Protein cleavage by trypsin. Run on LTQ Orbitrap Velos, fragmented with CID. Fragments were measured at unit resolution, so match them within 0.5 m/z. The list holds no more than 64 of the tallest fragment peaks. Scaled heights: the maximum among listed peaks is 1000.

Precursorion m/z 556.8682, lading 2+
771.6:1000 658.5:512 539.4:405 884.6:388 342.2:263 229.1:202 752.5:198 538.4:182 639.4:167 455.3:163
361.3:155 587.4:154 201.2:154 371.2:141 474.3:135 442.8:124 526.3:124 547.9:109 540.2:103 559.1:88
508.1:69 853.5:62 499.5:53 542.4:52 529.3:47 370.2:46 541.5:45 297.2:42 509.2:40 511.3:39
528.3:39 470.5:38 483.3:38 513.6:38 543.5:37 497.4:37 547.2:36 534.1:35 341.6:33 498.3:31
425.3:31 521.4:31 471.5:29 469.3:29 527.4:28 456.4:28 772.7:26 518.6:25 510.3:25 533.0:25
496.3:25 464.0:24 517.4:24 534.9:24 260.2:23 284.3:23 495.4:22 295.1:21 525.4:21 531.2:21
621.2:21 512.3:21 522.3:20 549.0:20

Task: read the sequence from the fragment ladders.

The precursor ion at m/z 556.8682 carries charge 2+, so its neutral mass is 1111.722 Da.

y ladder as read from the C-terminus, with water plus a proton (19.018) as the base:
y2 260.2: +241.2 = a gap that fits K/Q + L/I (order open)
y3 361.3: +101.1 = T
y4 474.3: +113.0 = L/I
y5 587.4: +113.1 = L/I
y6 658.5: +71.1 = A
y7 771.6: +113.1 = L/I
y8 884.6: +113.0 = L/I
Difference between MH+ and the last y ion: 228.1 = a gap that fits D + L/I, or E + V, or M + P, or N + N (order open)

b series, read from the N-terminus, beginning at a proton (1.007):
b2 229.1: +228.1 = a gap that fits D + L/I, or E + V, or M + P, or N + N (order open)
b3 342.2: +113.1 = L/I
b4 455.3: +113.1 = L/I
b5 526.3: +71.0 = A
b6 639.4: +113.1 = L/I
b7 752.5: +113.1 = L/I
b8 853.5: +101.0 = T
From the end of the b ladder to the whole peptide (MH+, less water): 241.2 = a gap that fits K/Q + L/I (order open)

The steps fix [gap 228.1]LLALLT[gap 241.2], where a mass stands for residues that they leave open. Leu and Ile weigh the same, so both are written L.

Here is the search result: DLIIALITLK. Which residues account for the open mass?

DL weighs 228.111, for the gap of 228.1.
LK weighs 241.179, for the gap of 241.2.
The peptide's calculated mass is 1111.722 Da.

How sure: 99%
What each peak is: y2 +LK (260.2), y3 +T (361.3), y4 +I (474.3), y5 +L (587.4), y6 +A (658.5), y7 +I (771.6), y8 +I (884.6), y8²⁺ (442.8), b2 +DL (229.1), b3 +I (342.2), b4 +I (455.3), b5 +A (526.3), b6 +L (639.4), b7 +I (752.5), b8 +T (853.5), a2 (201.2), p-H2O²⁺ (547.9), b4 isotope (456.4), b5 isotope (527.4), y7 isotope (772.7)